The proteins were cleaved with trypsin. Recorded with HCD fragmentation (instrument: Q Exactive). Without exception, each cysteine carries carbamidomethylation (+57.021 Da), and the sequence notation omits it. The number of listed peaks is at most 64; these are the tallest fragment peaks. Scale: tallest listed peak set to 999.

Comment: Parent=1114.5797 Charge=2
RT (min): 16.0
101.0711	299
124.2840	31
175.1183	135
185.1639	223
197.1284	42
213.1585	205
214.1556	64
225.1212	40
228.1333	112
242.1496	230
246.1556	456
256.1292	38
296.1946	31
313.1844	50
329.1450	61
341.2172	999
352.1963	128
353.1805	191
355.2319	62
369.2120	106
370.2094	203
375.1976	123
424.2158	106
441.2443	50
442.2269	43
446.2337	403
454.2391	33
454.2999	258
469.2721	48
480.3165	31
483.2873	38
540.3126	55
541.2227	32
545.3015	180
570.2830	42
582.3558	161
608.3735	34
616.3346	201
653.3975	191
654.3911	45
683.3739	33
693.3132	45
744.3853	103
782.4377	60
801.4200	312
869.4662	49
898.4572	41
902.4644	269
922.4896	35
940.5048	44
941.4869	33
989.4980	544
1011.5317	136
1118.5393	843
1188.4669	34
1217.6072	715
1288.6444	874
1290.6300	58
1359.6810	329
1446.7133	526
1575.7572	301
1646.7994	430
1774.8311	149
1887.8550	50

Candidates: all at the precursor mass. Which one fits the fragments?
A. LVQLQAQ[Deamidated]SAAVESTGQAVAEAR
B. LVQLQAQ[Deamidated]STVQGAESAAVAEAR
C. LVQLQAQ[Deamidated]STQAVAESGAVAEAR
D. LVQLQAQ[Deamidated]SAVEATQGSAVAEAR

A = LVQLQAQ[Deamidated]SAAVESTGQAVAEAR.

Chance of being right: 99%
What each peak is: y1 +R at 175.1183; y2 +A at 246.1556; y3 +E at 375.1976; y4 +A at 446.2337; y5 +V at 545.3015; y6 +A at 616.3346; y8 +GQ at 801.4200; y9 +T at 902.4644; y10 +S at 989.4980; y11 +E at 1118.5393; y12 +V at 1217.6072; y13 +A at 1288.6444; y14 +A at 1359.6810; y15 +S at 1446.7133; y16 +Q[Deamidated] at 1575.7572; y17 +A at 1646.7994; b2 +LV at 213.1585; b3 +Q at 341.2172; b4 +L at 454.2999; b5 +Q at 582.3558; b6 +A at 653.3975; b7 +Q[Deamidated] at 782.4377; b8 +S at 869.4662; b9 +A at 940.5048; b9-H2O at 922.4896; a2 at 185.1639; int(QL-CO) at 214.1556; int(VQ) at 228.1333; int(QL) at 242.1496; int(LQA) at 313.1844; int(QAQ[Deamidated]) at 329.1450; int(QLQ) at 370.2094; int(QLQA) at 441.2443; int(LQAQ[Deamidated]) at 442.2269; int(VQLQ) at 469.2721; imm(Q) at 101.0711